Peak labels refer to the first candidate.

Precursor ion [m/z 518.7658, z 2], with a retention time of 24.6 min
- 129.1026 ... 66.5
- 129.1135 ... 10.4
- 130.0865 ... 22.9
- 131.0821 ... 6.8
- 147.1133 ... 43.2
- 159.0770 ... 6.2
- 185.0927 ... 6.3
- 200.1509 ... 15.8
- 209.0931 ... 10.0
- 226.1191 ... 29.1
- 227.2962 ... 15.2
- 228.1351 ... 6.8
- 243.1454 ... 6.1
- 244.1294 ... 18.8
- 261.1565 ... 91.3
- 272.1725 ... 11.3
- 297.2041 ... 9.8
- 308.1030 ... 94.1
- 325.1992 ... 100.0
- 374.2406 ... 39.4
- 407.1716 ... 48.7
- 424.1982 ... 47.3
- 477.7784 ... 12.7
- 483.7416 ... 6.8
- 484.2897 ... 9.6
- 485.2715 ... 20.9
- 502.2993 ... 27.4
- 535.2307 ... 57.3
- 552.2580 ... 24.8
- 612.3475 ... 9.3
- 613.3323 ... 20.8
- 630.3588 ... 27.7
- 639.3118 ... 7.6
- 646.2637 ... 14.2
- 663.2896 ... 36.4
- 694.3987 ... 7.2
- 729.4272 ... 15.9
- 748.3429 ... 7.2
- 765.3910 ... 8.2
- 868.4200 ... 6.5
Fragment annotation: 147.1133: y1 +K, 261.1565: y2 +N, 374.2406: y3 +I, 502.2993: y4 +Q, 630.3588: y5 +Q, 729.4272: y6 +V, 308.1030: b2 +RC[Trioxidation], 407.1716: b3 +V, 535.2307: b4 +Q, 663.2896: b5 +Q, 129.1026: y1-H2O, 130.0865: y1-NH3, 243.1454: y2-H2O, 244.1294: y2-NH3, 484.2897: y4-H2O, 485.2715: y4-NH3, 613.3323: y5-NH3, 646.2637: b5-NH3, 129.1135: a1, 228.1351: internal-VQ
Potential peptides:
  RC[Trioxidation]VQQINK, 0.90
Theoretical neutral mass: 1035.5131 Da; Precursor error: +3.8 ppm; Explained intensity: 66%; Bonds covered: 6 of 7; Measured neutral mass: 1035.517 Da

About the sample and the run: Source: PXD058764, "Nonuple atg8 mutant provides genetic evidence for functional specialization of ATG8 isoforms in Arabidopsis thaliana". Derived from Arabidopsis thaliana. Recorded for this sample: strain: Col-0; material: seedlings, 7-day-old; extract: streptavidin pull-down of biotinylated proteins, on-bead trypsin digest. Digestion protease: trypsin. Instrument: Orbitrap Exploris 480, HCD.